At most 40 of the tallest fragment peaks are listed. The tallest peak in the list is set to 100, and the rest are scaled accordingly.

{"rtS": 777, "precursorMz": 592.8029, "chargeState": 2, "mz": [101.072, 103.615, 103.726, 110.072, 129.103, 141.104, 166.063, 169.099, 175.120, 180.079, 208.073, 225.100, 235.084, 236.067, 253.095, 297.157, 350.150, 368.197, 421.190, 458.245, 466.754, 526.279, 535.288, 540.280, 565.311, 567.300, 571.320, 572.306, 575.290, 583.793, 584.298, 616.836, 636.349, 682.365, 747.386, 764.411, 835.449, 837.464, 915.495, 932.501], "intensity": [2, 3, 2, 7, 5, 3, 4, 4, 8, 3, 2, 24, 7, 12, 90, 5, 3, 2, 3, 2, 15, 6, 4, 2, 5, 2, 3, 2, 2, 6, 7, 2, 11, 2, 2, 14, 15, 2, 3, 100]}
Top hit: DHPAQATAFAR
Estimated confidence: good
PTMs: none; Formula: C51H77N17O16; Precursor mass error: +15.0 ppm; Matched intensity: 87%; Measured neutral mass: 1183.591 Da; Stretches of unproven order: T7-A10
Annotation: Imm-Q 101.07, Imm-H 110.07, int. PA-CO 141.10, int. PA 169.10, y1 175.12, a2 225.10, b2-H2O 235.08, b2 253.10, int. PAQ 297.16, b3 350.15, int. PAQA 368.20, b4 421.19, y9-NH3^2 458.25, y9^2 466.75, y10-H2O^2 526.28, y10^2 535.29, int. PAQATA 540.28, y5 565.31, precursor-H2O^2 583.79, precursor-H2O^2+i 584.30, y6 636.35, y7-NH3 747.39, y7 764.41, y8 835.45, y9 932.50

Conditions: Sample details: material: cells; genotype: wild type; treatment: electron donor: methanol; dose: 20 mM; medium: sulfate basal medium with cobalt and vitamin B12; time: mid-exponential phase. Digestion of the proteins employed trypsin. Mass spectrometer: Orbitrap Exploris 480. Fragmentation method: HCD.